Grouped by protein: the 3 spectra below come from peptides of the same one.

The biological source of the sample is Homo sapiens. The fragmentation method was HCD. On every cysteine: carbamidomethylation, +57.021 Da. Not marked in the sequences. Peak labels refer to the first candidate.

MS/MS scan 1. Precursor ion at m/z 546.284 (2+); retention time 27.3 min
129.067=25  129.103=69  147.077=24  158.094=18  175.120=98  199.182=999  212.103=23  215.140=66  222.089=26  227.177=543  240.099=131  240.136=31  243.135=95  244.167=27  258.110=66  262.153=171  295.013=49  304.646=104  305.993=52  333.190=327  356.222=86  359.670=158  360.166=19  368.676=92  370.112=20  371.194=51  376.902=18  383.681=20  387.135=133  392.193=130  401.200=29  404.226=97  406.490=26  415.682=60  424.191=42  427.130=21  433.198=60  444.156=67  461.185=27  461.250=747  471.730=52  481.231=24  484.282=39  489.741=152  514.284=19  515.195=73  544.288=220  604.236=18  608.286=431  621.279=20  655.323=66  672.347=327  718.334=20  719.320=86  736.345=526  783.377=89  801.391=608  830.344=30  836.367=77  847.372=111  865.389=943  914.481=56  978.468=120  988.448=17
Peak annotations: 199.182 is a2, 865.389 is y8, 461.250 is y5, 801.391 is y8-64, 227.177 is b2, 736.345 is y7, 608.286 is y6, 333.190 is y3, 672.347 is y7-64, 544.288 is y6-64, 262.153 is y2, 359.670 is y7-18^2+, 489.741 is y9^2+, 240.099 is internal EQ-18, 978.468 is y9, 847.372 is y8-18, 304.646 is y6^2+, 175.120 is y1, 404.226 is y4, 243.135 is internal LE, 368.676 is y7^2+, 356.222 is b3, 719.320 is y7-17, 258.110 is internal EQ, 215.140 is internal LE-28, 433.198 is y8^2+, 914.481 is y9-64, 371.194 is internal LEQ, 424.191 is y8-18^2+, 484.282 is b4, 401.200 is y8-64^2+, 129.067 is internal GA, 481.231 is y9-17^2+, 718.334 is y7-18, 360.166 is y7-17^2+, 514.284 is prec-64^2+, 158.094 is y1-17
Possible sequences: {"LLEQM(ox)GAASR": "99%"}

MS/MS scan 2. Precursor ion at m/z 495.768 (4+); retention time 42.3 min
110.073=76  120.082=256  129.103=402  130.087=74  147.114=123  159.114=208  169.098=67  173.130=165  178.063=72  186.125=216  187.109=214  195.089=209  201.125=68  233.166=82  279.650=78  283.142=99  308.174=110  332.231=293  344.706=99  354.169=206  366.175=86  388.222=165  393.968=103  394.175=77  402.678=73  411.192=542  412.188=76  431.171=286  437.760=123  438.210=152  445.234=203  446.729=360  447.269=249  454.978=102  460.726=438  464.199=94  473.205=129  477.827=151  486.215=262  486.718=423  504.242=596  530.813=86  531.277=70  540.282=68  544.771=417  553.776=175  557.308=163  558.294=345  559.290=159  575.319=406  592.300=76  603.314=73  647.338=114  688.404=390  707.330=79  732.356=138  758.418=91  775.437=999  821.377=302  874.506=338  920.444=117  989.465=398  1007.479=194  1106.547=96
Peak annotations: 775.437 is y7, 504.242 is b9^2+, 411.192 is b7^2+, 460.726 is b8^2+, 544.771 is b10-18^2+, 575.319 is y5, 129.103 is y1-18, 989.465 is b9-18, 688.404 is y6, 558.294 is y15^3+, 874.506 is y8, 821.377 is b7, 332.231 is y3, 120.082 is immonium F, 186.125 is internal GK, 187.109 is internal VS, 195.089 is b2, 159.114 is internal VS-28, 354.169 is b6^2+, 445.234 is b4, 1007.479 is b9, 553.776 is b10^2+, 173.130 is internal SL-28, 388.222 is y7^2+, 557.308 is y5-18, 147.114 is y1, 437.760 is y8^2+, 920.444 is b8, 308.174 is b3, 344.706 is y6^2+, 1106.547 is b10, 530.813 is y10^2+, 707.330 is b6, 279.650 is y5-17^2+, 592.300 is b5, 110.073 is immonium H, 130.087 is y1-17, 603.314 is b11^2+, 402.678 is b7-17^2+, 201.125 is internal SL, 169.098 is internal VS-18
Possible sequences: {"GHIHFDNVSVVSLQDGKK": "99%"}

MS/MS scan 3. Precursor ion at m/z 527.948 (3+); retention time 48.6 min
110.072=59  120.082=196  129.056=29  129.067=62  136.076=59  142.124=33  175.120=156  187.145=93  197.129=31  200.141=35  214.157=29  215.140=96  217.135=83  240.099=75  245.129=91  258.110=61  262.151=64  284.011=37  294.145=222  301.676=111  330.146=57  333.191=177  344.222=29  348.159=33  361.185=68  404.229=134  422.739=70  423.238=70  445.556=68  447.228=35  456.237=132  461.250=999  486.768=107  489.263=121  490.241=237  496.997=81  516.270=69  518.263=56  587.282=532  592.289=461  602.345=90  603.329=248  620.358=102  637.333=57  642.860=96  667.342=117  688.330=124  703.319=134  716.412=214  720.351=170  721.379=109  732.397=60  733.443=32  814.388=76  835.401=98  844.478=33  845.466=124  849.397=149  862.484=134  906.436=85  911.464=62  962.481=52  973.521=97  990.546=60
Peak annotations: 461.250 is y5, 592.289 is y6, 603.329 is b5-17, 490.241 is b4-17, 716.412 is b6-17, 333.191 is y3, 720.351 is y7, 175.120 is y1, 849.397 is y8, 703.319 is y7-17, 404.229 is y4, 862.484 is b7, 845.466 is b7-17, 489.263 is b4-18, 301.676 is b5-18^2+, 486.768 is b8-18^2+, 620.358 is b5, 973.521 is b8-17, 245.129 is y2-17, 602.345 is b5-18, 240.099 is internal EQ-18, 423.238 is b7-17^2+, 422.739 is b7-18^2+, 262.151 is y2, 129.067 is internal GA, 258.110 is internal EQ, 990.546 is b8, 110.072 is immonium H, 962.481 is y9, 844.478 is b7-18, 733.443 is b6, 214.157 is a2
Possible sequences: {"QLQHLLEQMGAASR": "99%"}

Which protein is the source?
Metal cation symporter ZIP8 (SLC39A8, Q9C0K1).

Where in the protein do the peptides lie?
QLQHLLEQMGAASR (47-60), LLEQMGAASR (51-60), GHIHFDNVSVVSLQDGKK (267-284).

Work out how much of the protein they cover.
Residues covered: 32; residues in the protein: 460; coverage: 7%.